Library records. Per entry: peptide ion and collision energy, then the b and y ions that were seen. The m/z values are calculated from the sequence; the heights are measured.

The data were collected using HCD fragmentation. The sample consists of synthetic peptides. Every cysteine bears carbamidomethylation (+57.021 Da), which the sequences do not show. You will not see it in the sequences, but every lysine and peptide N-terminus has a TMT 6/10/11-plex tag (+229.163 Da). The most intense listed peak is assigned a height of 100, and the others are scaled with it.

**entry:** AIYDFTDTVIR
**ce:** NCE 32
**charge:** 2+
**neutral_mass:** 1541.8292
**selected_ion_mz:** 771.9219
mz	height	assignment
1368.725	10	b10
1255.641	10	b9
1242.636	23	y10
1156.572	14	b8
1129.552	30	y9
1055.525	56	b7
966.489	14	y8
940.498	8	b6
851.462	62	y7
839.450	16	b5
704.394	5	y6
692.382	71	b4
603.346	4	y5
577.355	15	b3
488.319	100	y4
414.291	40	b2
387.271	3	y3
301.207	52	b1
288.203	5	y2
175.119	46	y1

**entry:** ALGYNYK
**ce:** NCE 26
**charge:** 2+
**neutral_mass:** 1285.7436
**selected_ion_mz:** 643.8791
mz	height	assignment
986.551	85	y6
911.482	26	b6
873.467	99	y5
816.445	29	y4
748.419	31	b5
653.382	51	y3
634.376	41	b4
471.313	28	b3
414.291	94	b2
376.276	39	y1
301.207	100	b1

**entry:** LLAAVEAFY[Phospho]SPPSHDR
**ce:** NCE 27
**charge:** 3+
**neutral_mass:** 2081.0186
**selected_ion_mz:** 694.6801
mz	height	assignment
1385.552	2	y11
1374.691	7	b10
1287.659	6	b9
1256.510	6	y10
1185.472	15	y9
1044.629	9	b8
1038.404	35	y8
954.461	2	b15^2+
897.561	69	b7
826.524	63	b6
795.374	59	y7
742.814	3	y12^2+
708.342	100	y6
697.481	63	b5
693.280	10	y11^2+
628.758	41	y10^2+
611.290	41	y5
598.413	60	b4
593.240	49	y9^2+
527.375	14	b3
519.706	14	y8^2+
514.237	7	y4
456.338	5	b2
427.205	7	y3
398.191	30	y7^2+
354.675	91	y6^2+
343.254	3	b1
306.148	5	y5^2+
290.146	10	y2
175.119	15	y1